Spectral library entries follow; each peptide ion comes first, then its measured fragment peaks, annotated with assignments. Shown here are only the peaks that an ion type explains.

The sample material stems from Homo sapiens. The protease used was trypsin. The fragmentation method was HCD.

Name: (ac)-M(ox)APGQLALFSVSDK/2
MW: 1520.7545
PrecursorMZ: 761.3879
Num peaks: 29
190.053 100 b1+
226.117 4 int(APG)
242.147 3 int(QL)
243.079 4 b2-H2O+
261.091 25 b2+
262.140 6 y2+
283.140 62 int(PGQ)
349.171 38 y3+
354.177 20 int(APGQ)
396.223 21 int(PGQL)
448.236 5 y4+
467.262 27 int(PGQLA)
535.274 30 y5+
543.220 4 b5+
545.299 4 y10-H2O++
580.343 20 int(PGQLAL)
622.828 19 y12-NH3++
631.343 92 y12++
656.300 25 b6+
666.860 58 y13++
682.337 57 y6+
729.382 16 precursor-CH4SO++
795.424 59 y7+
866.460 99 y8+
979.544 56 y9+
1107.595 5 y10+
1164.626 38 y11+
1261.678 90 y12+
1332.699 30 y13+
Chance of being right: 99%

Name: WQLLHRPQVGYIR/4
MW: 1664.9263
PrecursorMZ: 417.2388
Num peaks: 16
136.076 15 imm Y
159.092 56 imm W
175.119 19 y1+
288.203 17 y2+
315.143 13 b2+
375.880 20 y9+++
409.226 14 b6-NH3++
412.983 18 precursor-NH3++++
451.268 20 y3+
494.788 43 y8++
508.287 76 y4+
521.781 17 b8-NH3++
563.316 92 y9++
563.816 100 y9++ isotope
619.857 65 y10++
833.473 15 precursor++
Chance of being right: 99%

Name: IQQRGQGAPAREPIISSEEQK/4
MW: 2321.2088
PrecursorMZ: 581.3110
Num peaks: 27
101.070 8 imm Q
102.054 10 imm E
129.101 11 y1-H2O+
147.112 15 y1+
214.154 4 a2+
225.123 6 b2-NH3+
242.150 16 b2+
258.144 11 y2-NH3+
275.171 8 y2+
384.710 8 b7++
533.265 7 y4+
620.295 6 y5+
646.855 10 b12++
651.684 6 y18+++
683.346 6 b19+++
694.362 79 y19+++
707.327 18 y6+
737.050 100 y20+++
742.393 34 y13++
742.891 36 y13++ isotope
751.912 25 b14++
768.425 6 b7+
820.414 5 y7+
821.426 6 b8-H2O+
839.461 6 b8+
960.017 6 b18++
968.491 14 y18-NH3++
Chance of being right: 99%

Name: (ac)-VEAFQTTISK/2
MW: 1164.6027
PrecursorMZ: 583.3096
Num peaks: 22
101.071 5 imm Q
102.055 8 imm E
114.091 100 a1+
120.081 25 imm F
129.102 15 y1-H2O+
130.086 8 y1-NH3+
147.113 21 y1+
197.128 5 int(TI-H2O)
215.139 12 int(TI)
234.145 22 y2+
243.134 48 a2+
271.129 60 b2+
342.165 33 b3+
347.173 7 int(AFQ)
347.229 8 y3+
448.219 4 int(AFQT)
448.278 5 y4+
549.324 18 y5+
677.382 27 y6+
824.453 41 y7+
895.488 82 y8+
1024.529 33 y9+
Chance of being right: 99%

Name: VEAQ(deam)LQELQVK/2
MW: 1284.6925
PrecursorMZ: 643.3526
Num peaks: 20
101.071 18 imm Q
102.055 35 imm E
129.102 7 y1-H2O+
130.086 13 y1-NH3+
147.113 16 y1+
201.123 92 a2+
229.118 100 b2+
246.182 10 y2+
272.159 5 a3+
300.155 28 b3+
357.210 6 y3-NH3+
371.191 18 int(Q(deam)LQ)
374.240 7 y3+
487.322 16 y4+
616.366 16 y5+
727.395 15 y6-NH3+
744.428 24 y6+
857.510 22 y7+
986.540 6 y8+
1057.590 36 y9+
Chance of being right: 99%